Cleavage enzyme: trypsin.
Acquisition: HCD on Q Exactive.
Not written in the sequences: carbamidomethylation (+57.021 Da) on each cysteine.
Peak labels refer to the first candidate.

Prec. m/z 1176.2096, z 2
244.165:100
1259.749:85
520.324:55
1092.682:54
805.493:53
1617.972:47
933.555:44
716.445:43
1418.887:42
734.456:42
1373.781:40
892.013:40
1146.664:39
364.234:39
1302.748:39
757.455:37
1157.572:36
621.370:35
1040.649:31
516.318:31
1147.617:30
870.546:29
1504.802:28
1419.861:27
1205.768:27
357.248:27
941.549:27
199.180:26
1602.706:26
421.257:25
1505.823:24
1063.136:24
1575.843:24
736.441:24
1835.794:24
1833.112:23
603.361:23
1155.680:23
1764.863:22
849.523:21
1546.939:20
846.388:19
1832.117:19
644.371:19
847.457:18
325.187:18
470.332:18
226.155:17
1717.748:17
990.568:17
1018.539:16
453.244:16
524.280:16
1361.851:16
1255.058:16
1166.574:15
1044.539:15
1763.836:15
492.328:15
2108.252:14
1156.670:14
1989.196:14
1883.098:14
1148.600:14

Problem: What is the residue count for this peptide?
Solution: A total of 23 residues.

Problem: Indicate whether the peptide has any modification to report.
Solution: No, there is none to report.

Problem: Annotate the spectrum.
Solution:
199.180: a2
226.155: y2-H2O
244.165: y2
325.187: internal-LPN
357.248: y3
364.234: b3
421.257: b4
453.244: internal-PNIQ
470.332: y4
492.328: a5
520.324: b5
524.280: internal-PNIQA
603.361: b6-H2O
621.370: b6
716.445: b7-H2O
734.456: b7
805.493: b8
892.013: b18^2
933.555: b9
941.549: b19^2
990.568: b10
1063.136: y21^2
1092.682: y10
1146.664: b12
1205.768: y11
1259.749: b13
1361.851: y13
1418.887: y14
1546.939: y15
1617.972: y16
1832.117: y18
1833.112: y18 isotope
2108.252: b21

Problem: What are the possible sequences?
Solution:
1. LLHGVTIAQGGVLPNIQAVLLPK - confident
Probable second peptide in the scan: SVEETTQAMAFDGIILQGQALK, charge 2, m/z 1175.59; its peaks: y6 644.371, y7 757.455, b8 846.388, y8 870.546, y10 1040.649, y11 1155.680, y12 1302.748, y13 1373.781